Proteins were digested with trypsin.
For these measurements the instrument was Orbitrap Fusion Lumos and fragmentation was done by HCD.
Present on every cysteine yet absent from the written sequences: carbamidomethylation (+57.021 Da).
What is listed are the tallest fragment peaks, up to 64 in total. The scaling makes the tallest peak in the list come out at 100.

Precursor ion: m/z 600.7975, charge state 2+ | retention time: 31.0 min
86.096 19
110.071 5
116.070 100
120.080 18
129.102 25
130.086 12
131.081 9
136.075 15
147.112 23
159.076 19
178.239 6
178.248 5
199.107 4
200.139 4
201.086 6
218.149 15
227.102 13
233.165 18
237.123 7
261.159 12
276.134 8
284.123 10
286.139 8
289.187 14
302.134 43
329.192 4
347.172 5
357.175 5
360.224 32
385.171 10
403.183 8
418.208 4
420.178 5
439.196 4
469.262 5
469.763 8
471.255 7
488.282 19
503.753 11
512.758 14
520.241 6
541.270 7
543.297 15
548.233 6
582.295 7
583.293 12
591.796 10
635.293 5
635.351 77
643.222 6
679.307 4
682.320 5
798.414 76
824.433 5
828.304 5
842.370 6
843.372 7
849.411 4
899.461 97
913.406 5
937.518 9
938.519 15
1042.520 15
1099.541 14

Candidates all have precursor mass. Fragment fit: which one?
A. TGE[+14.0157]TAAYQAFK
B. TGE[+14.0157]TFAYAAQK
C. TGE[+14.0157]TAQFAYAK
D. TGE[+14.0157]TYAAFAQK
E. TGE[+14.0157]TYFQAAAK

E fits best. Count the b and y ions that match: 8 for A, 8 for B, 9 for C, 9 for D and 13 for E.

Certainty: highly likely
Fragment assignments: Imm-F (120.080), y1-H2O (129.102), y1-NH3 (130.086), a2 (131.081), Imm-Y (136.075), y1 (147.112), b2 (159.076), y2-H2O (200.139), internal GE[+14.0157] (201.086), y2 (218.149), internal FQ (276.134), b3-H2O (284.123), y3 (289.187), b3 (302.134), internal FQA (347.172), y4 (360.224), b4-H2O (385.171), b4 (403.183), internal FQAA (418.208), internal YFQ (439.196), y5-NH3 (471.255), y5 (488.282), y9-H2O 2+ (512.758), y10-H2O 2+ (541.270), b5-H2O (548.233), precursor-H2O 2+ (591.796), y6 (635.351), y7 (798.414), y8 (899.461), y9 (1042.520), y10 (1099.541)